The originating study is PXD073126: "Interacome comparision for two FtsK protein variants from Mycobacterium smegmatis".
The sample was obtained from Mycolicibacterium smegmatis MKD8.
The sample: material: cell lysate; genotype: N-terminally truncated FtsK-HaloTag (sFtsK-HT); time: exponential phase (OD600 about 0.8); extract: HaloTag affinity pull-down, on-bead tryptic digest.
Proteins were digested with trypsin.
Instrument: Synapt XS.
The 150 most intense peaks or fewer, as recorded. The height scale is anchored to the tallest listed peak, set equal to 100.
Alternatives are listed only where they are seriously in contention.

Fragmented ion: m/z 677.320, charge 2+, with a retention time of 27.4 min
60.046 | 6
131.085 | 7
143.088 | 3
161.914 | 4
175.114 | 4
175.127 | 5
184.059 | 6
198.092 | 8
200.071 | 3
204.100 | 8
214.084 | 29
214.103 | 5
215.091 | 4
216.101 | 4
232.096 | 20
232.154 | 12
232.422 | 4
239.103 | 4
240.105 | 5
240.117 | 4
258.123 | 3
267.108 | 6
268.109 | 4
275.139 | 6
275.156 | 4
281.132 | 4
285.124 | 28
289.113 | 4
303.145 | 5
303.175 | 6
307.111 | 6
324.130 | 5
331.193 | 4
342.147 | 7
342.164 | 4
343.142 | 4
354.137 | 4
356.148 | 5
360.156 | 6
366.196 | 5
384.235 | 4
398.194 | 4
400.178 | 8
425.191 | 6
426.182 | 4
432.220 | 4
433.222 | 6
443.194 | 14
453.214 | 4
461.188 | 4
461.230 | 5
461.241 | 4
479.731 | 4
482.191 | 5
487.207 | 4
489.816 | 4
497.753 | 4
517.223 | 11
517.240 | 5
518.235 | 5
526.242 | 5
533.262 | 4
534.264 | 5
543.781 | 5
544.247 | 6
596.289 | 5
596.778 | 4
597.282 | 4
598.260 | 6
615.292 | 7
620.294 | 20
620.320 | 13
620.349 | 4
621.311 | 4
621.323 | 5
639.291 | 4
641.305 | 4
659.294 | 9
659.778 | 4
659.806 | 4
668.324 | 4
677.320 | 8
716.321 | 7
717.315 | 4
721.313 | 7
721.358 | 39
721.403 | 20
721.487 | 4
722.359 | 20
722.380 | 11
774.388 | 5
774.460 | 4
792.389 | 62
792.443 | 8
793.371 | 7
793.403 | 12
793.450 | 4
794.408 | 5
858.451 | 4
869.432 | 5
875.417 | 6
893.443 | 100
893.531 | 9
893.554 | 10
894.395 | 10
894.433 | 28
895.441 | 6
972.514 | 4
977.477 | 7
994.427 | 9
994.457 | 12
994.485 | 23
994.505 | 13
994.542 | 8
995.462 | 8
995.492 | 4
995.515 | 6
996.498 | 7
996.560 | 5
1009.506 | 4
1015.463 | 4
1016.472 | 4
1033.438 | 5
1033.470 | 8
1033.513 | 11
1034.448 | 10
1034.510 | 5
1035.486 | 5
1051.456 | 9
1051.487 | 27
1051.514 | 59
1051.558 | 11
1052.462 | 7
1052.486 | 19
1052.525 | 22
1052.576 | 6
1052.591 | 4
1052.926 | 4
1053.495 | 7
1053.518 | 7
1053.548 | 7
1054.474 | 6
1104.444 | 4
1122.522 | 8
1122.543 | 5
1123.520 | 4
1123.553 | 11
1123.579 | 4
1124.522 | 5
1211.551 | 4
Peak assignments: y9 893.443 | y8 792.389 | y11 1051.514 | y7 721.358 | b3-H2O 214.084 | b4-H2O 285.124 | y10 994.485 | y6 620.294 | y7 13C 722.359 | b3 232.096 | b6-H2O 443.194 | y11-H2O 1033.513 | b12 1051.456 | prec²⁺ 677.320 | a3 204.100 | b9-H2O 716.321 | y10-NH3 977.477 | b5-H2O 342.147 | y3 303.175 | b5 360.156 | b7-H2O 544.247 | y9-H2O 875.417 | y13-H2O²⁺ 596.289 | y8-H2O 774.388 | b12-H2O 1033.438 | y11-H2O 13C 1034.510 | y11-H2O²⁺ 517.240 | y12 1122.543 | prec-H2O²⁺ 668.324 | y5 533.262 | y13-NH3²⁺ 13C 597.282 | internal GSA 216.101 | y4 432.220 | y13-NH3²⁺ 596.778 | y10²⁺ 497.753
Likeliest peptide: SGSAGTTATSTEAGR
Reliability: 0.99
PTMs: none
Molecular formula: C51H88N18O25
Monoisotopic mass: 1352.6168 Da
Share of listed intensity explained: 42%
Bonds covered: 10 of 14
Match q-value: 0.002
From protein: Small ribosomal subunit protein uS3 (rpsC, A0QSD7)
Location: 237-251
Protein's organism: Mycolicibacterium smegmatis